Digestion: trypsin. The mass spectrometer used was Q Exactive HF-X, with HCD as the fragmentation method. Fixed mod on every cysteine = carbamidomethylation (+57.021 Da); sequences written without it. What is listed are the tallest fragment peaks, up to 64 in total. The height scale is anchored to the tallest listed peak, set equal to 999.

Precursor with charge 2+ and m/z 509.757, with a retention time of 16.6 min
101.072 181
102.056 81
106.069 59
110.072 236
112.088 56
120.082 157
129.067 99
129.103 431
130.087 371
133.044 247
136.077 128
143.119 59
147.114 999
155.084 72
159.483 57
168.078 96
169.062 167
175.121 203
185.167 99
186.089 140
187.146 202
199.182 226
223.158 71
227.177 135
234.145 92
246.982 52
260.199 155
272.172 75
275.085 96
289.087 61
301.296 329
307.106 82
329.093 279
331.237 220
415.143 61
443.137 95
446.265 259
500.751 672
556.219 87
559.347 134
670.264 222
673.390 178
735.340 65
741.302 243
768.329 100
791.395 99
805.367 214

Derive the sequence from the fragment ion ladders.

The precursor sits at m/z 509.757 with charge 2+, so the neutral mass is 1017.499 Da.

y series, read from the C-terminus, beginning at water plus a proton (19.018):
y1 147.114: +128.096 = K
y2 260.199: +113.085 = L/I
y3 331.237: +71.038 = A
y4 446.265: +115.028 = D
y5 559.347: +113.082 = L/I
y6 673.390: +114.043 = N
The whole peptide (MH+) lies 345.12 above the last y ion, matching an unread stretch

So far the sequence reads (345.12 Da)NLDALK, with masses in place of the unread parts. Read L as L or I.

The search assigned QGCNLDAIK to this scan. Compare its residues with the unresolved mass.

345.12 = QGC[Carbamidomethyl] (calculated 345.111)
Peptide mass: 1017.491 Da (calculated).

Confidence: firm, 99%
Interpreted peaks: y1 = 147.114; p-H2O++ = 500.751; y1-H2O = 129.103; y1-NH3 = 130.087; b3-NH3 = 329.093; y4 = 446.265; Imm-C(cam) = 133.044; b7-H2O = 741.302; b6-H2O = 670.264; y3 = 331.237; a1 = 101.072; y6 = 673.390; b2-NH3 = 169.062; y2 = 260.199; b2 = 186.089; y5 = 559.347; b2-H2O = 168.078; int(CN) = 275.085; b4-NH3 = 443.137; b5-NH3 = 556.219